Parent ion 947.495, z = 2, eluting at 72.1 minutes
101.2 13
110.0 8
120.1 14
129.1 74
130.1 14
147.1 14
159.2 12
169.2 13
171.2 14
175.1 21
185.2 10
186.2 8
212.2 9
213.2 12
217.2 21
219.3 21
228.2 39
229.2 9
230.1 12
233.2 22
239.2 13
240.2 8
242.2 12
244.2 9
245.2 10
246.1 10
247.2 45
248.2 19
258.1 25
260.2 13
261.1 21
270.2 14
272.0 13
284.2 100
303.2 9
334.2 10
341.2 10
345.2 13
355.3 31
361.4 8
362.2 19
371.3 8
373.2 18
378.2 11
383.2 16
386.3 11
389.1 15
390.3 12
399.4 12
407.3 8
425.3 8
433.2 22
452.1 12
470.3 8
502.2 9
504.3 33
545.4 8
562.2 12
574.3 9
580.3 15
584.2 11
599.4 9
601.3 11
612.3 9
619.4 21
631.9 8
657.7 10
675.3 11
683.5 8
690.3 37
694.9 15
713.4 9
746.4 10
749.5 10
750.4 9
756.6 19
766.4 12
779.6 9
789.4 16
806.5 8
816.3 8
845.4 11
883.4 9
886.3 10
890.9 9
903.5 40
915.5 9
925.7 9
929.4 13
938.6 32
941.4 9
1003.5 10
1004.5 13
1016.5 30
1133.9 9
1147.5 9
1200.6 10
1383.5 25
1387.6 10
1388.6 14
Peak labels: 147.1 = y1, 248.2 = y2, 362.2 = y3, 433.2 = y4, 580.3 = y5, 766.4 = y6, 1383.5 = y11, 756.6 = y12^2, 171.2 = b2, 284.2 = b3, 383.2 = b4, 129.1 = y1-H2O, 230.1 = y2-H2O, 345.2 = y3-NH3, 355.3 = a4, 938.6 = precursor-H2O^2, 120.1 = imm(F), 159.2 = imm(W)
Ranked matches:
* LGIVKPW[Dioxidation]NSTWFANTK [80%]
* other [20%]

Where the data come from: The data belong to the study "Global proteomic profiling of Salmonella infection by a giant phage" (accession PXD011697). Recorded for this sample: organism: Salmonella enterica serovar Typhimurium; material: cells; medium: M9CA medium with glucose. The peptides result from digestion with trypsin. Tandem mass spectra were obtained on Orbitrap Fusion Lumos. Fragment tolerance: 0.5 m/z.